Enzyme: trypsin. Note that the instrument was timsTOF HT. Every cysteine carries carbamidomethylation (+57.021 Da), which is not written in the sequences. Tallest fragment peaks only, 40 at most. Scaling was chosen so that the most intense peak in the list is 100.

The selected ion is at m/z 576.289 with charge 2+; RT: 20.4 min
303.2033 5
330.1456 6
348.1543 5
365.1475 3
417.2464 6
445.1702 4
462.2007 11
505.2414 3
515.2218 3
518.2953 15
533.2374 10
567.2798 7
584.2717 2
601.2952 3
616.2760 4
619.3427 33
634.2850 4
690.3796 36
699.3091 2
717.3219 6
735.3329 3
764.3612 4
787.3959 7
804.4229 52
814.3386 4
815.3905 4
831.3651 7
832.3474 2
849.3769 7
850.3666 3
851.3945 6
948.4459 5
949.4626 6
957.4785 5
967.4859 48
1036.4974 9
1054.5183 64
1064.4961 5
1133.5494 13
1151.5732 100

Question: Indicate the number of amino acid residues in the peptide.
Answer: Residues: 11.

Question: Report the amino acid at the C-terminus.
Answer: Lysine [K].

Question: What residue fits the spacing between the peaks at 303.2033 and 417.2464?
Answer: Difference 114.0431, in line with asparagine (N) (residue mass 114.0429).

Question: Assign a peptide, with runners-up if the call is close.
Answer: PSYNATTNVGK
Estimated probability: 99%

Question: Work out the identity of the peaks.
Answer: 303.2033 [y3+] | 417.2464 [y4+] | 518.2953 [y5+] | 619.3427 [y6+] | 690.3796 [y7+] | 804.4229 [y8+] | 967.4859 [y9+] | 1054.5183 [y10+] | 348.1543 [b3+] | 462.2007 [b4+] | 533.2374 [b5+] | 634.2850 [b6+] | 735.3329 [b7+] | 849.3769 [b8+] | 948.4459 [b9+] | 787.3959 [y8-NH3+] | 330.1456 [b3-H2O+] | 445.1702 [b4-NH3+] | 515.2218 [b5-H2O+] | 616.2760 [b6-H2O+] | 717.3219 [b7-H2O+] | 831.3651 [b8-H2O+] | 832.3474 [b8-NH3+] | 505.2414 [a5+] | 567.2798 [prec-H2O++] | 1151.5732 [prec+] | 365.1475 [internal-SYN]